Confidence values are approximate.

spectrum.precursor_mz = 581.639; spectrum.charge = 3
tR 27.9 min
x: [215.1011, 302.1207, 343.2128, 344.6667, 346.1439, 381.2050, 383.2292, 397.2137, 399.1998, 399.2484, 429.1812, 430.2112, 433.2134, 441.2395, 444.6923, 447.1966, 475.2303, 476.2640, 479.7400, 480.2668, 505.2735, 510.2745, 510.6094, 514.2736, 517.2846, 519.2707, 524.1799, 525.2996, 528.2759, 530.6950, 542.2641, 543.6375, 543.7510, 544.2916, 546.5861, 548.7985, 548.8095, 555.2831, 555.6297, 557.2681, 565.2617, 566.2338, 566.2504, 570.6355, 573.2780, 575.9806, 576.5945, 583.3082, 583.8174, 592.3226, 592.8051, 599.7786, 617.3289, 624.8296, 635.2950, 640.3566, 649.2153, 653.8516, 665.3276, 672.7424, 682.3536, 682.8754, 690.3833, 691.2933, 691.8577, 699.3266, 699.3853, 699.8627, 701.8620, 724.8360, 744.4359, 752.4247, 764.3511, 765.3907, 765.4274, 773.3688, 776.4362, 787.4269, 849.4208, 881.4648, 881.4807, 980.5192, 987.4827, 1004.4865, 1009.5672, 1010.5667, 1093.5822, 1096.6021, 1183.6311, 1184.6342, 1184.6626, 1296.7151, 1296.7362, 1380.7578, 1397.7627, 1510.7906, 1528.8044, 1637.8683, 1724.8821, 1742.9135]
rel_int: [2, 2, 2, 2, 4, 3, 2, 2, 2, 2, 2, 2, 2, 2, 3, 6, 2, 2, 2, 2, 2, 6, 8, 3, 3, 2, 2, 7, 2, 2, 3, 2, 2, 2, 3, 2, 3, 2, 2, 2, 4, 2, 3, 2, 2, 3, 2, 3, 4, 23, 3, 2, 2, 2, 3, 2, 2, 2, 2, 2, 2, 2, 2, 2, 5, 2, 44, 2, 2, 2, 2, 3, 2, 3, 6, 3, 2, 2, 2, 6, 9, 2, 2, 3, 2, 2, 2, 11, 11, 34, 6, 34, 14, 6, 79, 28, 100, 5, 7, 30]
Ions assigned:
b2	215.1011
b3	346.1439
y3	397.2137
b4-18	429.1812
int(MTIS)	433.2134
y7^2+	441.2395
b4	447.1966
y13^3+	510.2745
y13^3+ iso1	510.6094
y4	525.2996
b5-18	542.2641
y9^2+	548.7985
y10-18^2+	583.3082
y10^2+	592.3226
y11-17^2+	640.3566
b12-17^2+	665.3276
y12-18^2+	690.3833
y12^2+	699.3853
y6	752.4247
y7	881.4648
y8	1009.5672
y8 iso1	1010.5667
y9	1096.6021
y10	1183.6311
y11	1296.7151
y12-17	1380.7578
y12	1397.7627
y13-18	1510.7906
y13	1528.8044
Possible sequences: {"DVMTISSKENLKSYK": "99%"}
PTMs: none | Chemical formula: C75H127N19O26S | Bond coverage: 10 of 14 | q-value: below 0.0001 | Precursor neutral mass: 1741.895 Da

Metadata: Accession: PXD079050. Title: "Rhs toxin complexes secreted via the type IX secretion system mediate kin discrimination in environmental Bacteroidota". The sample comes from Chryseobacterium nematophagum. Proteolysis was carried out with trypsin. MS instrument: timsTOF HT.